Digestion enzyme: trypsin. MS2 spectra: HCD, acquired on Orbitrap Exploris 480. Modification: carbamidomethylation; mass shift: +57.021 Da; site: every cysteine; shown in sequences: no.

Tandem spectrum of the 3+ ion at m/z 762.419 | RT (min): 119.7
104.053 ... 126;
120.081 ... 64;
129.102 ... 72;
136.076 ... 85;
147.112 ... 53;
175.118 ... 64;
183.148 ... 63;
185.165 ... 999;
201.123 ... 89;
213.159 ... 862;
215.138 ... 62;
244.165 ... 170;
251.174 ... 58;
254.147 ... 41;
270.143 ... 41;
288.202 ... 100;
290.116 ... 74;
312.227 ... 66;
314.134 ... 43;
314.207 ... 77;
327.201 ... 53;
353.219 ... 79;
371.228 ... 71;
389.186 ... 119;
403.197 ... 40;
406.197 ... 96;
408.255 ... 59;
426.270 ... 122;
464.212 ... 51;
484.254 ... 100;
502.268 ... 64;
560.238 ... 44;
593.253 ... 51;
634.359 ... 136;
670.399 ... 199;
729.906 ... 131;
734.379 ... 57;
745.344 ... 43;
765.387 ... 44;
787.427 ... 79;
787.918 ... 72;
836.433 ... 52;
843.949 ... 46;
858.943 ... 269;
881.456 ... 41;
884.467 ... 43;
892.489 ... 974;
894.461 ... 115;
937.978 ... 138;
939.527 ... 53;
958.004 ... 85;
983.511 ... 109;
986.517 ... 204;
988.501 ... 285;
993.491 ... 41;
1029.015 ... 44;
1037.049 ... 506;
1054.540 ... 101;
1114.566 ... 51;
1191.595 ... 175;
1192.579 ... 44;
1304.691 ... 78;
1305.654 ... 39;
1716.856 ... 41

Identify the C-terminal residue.
Residue: arginine (R).

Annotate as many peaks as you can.
y1 +R 175.12, y2 +L 288.20, y5 +RPE 670.40, y12^2+ 729.91, y13^2+ +D 787.43, y15^2+ +PL 892.49, y16^2+ +M 958.00, y17^2+ +G 986.52, y18^2+ +T 1037.05, b2 +VL 213.16, b3 +T 314.21, b4 +G 371.23, b5 +M 502.27, b4-H2O 353.22, b5-H2O 484.25, a2 185.17, int(LT) 215.14, int(TGM) 290.12, int(VNI) 327.20, int(LTGM) 403.20, immonium M 104.05, immonium Y 136.08

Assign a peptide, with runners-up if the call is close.
VLTGMPLDYAVNILDRPELR (high)

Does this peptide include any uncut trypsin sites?
None were missed.

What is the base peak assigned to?
The peak at m/z 185.165 is a2: the first 2 residues (VL), charge 1+, minus CO.

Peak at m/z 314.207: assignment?
m/z 314.207 is labelled b3, which refers to the first 3 residues (VLT), charge 1+.

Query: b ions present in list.
b2, b3, b4 and b5.